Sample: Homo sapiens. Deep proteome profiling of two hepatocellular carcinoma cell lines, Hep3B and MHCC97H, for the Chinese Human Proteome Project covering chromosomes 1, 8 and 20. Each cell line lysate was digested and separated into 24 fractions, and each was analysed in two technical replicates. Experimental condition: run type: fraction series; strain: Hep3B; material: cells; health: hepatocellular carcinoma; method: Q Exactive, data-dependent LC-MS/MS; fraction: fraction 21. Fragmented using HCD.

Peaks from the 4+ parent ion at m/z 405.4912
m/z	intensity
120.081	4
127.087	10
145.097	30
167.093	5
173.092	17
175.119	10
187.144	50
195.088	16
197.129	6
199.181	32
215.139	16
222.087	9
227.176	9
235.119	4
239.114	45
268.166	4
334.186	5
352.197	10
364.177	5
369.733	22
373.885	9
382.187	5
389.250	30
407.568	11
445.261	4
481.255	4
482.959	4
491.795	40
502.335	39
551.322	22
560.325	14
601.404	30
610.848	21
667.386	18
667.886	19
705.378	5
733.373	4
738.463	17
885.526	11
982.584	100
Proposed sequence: ATLITHPFHVITLR - confident, 99%
PTMs: none; Calculated monoisotopic mass: 1617.9355 Da; Backbone bonds with an ion: 11 of 13; Protein: Mitochondrial carrier homolog 2 (MTCH2, Q9Y6C9); Precursor neutral mass: 1617.936 Da; Residues whose order the peaks leave open: A1-T2, T12-L13
Peak annotations:
120.081	4	imm F
127.087	10	unknown
145.097	30	a2
167.093	5	unknown
173.092	17	b2
175.119	10	y1
187.144	50	int(TL-CO)
195.088	16	unknown
197.129	6	int(TL-H2O)
199.181	32	int(LI-CO)
215.139	16	int(TL)
222.087	9	unknown
227.176	9	int(LI)
235.119	4	int(HP)
239.114	45	int(TH)
268.166	4	b3-H2O
334.186	5	int(ITH-H2O)
352.197	10	int(ITH)
364.177	5	unknown
369.733	22	y6++
373.885	9	y9+++
382.187	5	int(HPF)
389.250	30	y3
407.568	11	y10+++
445.261	4	y11+++
481.255	4	int(PFHV)
482.959	4	y12+++
491.795	40	y8++
502.335	39	y4
551.322	22	y9-H2O++
560.325	14	y9++
601.404	30	y5
610.848	21	y10++
667.386	18	y11++
667.886	19	y11++ isotope
705.378	5	unknown
733.373	4	unknown
738.463	17	y6
885.526	11	y7
982.584	100	y8